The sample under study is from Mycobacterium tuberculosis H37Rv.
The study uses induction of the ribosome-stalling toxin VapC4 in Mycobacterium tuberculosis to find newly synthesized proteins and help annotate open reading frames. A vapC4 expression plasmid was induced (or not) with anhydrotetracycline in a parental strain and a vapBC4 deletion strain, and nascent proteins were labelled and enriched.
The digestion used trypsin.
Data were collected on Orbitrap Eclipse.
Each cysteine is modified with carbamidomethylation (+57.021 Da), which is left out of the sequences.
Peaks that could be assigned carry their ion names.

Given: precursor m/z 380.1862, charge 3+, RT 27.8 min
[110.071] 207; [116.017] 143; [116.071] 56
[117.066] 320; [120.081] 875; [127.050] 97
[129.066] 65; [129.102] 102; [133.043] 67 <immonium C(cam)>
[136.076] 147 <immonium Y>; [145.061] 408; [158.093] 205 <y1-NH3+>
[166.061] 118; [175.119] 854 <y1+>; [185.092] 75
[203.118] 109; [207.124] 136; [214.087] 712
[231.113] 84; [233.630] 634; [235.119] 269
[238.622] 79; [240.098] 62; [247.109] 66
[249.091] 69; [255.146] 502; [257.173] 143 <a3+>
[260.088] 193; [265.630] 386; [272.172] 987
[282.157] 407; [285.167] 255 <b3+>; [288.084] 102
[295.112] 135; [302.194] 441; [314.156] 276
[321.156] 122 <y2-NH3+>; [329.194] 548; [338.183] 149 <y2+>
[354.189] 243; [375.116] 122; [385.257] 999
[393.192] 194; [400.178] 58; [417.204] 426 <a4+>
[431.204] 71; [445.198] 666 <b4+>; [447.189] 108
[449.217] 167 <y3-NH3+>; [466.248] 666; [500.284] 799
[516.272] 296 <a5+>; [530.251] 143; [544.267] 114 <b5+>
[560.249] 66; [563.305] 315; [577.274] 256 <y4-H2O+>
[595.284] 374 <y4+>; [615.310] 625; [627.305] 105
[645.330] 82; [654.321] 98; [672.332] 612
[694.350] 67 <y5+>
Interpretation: RGACVEQYR
Chance of being right: 99%
Precursor mass error: +1.6 ppm
Bonds covered: 5 of 8
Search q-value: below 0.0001
From protein: Long-chain-fatty-acid--AMP ligase FadD28 (fadD28, P9WQ59)
Position in protein: 563-571
Stretches of unproven order: R1-A3, E6-Q7